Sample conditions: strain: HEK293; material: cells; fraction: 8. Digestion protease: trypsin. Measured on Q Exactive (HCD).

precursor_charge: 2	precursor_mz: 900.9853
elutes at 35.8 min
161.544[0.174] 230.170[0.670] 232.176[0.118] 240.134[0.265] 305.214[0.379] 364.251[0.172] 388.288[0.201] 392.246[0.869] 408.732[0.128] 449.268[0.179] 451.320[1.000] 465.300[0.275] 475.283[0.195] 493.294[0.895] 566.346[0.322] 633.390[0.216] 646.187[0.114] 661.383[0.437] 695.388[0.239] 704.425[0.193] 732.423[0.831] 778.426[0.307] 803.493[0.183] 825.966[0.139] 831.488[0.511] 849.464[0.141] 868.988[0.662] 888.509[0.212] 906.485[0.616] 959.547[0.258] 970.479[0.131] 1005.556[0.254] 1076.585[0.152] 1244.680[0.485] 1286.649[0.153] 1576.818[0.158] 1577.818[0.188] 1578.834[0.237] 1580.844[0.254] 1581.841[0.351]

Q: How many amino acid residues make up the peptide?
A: Peptide length = 12 residues.

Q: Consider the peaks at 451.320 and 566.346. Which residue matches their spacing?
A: The separation is 115.026, consistent with aspartate (D) at residue mass 115.027.

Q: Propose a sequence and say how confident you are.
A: (tmtpro)-STPAAVGAM(ox)EDK(tmtpro) (confident)

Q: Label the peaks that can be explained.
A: 451.320 y1, 493.294 b2, 392.246 b1, 732.423 b5, 868.988 precursor-CH4SO²⁺, 906.485 y6-CH4SO, 831.488 b6, 1244.680 y10-CH4SO, 661.383 b4, 305.214 tag ion, 566.346 y2, 778.426 y4-CH4SO, 465.300 a2, 240.134 PAA internal, 959.547 b8, 1005.556 y7-CH4SO, 695.388 y3, 633.390 a4, 888.509 b7, 475.283 b2-H2O, 704.425 a5, 803.493 a6, 364.251 a1, 1286.649 b11-CH4SO, 1076.585 y8-CH4SO, 849.464 y5-CH4SO, 970.479 y6

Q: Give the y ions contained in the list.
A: y1, y2, y3 and y6.

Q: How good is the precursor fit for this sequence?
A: Compared with the calculated m/z (900.9865), the error amounts to -1.3 ppm.